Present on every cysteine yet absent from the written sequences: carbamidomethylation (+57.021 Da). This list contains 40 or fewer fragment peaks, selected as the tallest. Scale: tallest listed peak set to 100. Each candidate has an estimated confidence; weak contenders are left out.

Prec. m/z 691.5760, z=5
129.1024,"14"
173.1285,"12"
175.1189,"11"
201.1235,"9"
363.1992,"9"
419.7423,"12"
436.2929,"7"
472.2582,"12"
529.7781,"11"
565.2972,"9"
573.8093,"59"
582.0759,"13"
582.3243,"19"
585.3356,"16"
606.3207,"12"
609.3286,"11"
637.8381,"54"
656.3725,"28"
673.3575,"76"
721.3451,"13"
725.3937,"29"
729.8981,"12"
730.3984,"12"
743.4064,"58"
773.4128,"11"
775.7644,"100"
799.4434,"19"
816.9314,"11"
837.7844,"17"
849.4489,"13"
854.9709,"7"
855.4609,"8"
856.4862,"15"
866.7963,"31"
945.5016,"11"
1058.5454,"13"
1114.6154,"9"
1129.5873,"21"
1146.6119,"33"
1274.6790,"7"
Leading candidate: KQAGSLASLSDAPPLKSGLSSLAGAPSLKDSESKR [0.99]
Mods: none | Elemental formula: C147H253N43O52 | Protein match: Centrosomal protein 43 (CEP43, O95684) | Protein's organism: Homo sapiens | Neutral mass: 3452.844 Da
Peak labels:
ion	m/z
SL-CO internal	173.1285
y1	175.1189
SL internal	201.1235
b8-H2O++	363.1992
b9-H2O++	419.7423
PPLK internal	436.2929
b11++	529.7781
b12++	565.2972
y10++	573.8093
b6	585.3356
y5	606.3207
y11++	609.3286
y12++	637.8381
b7	656.3725
y13++	673.3575
y6	721.3451
b8-H2O	725.3937
y14++	729.8981
y14++ iso1	730.3984
b8	743.4064
y15++	773.4128
y23+++	775.7644
y24+++	799.4434
y16++	816.9314
y25+++	837.7844
y7	849.4489
b18++	854.9709
b9	856.4862
y26+++	866.7963
y19++	945.5016
b11	1058.5454
y22++	1114.6154
b12	1129.5873
y10	1146.6119
y12	1274.6790

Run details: Species of origin: Homo sapiens. Digestion: trypsin. Which fragmentation method? HCD.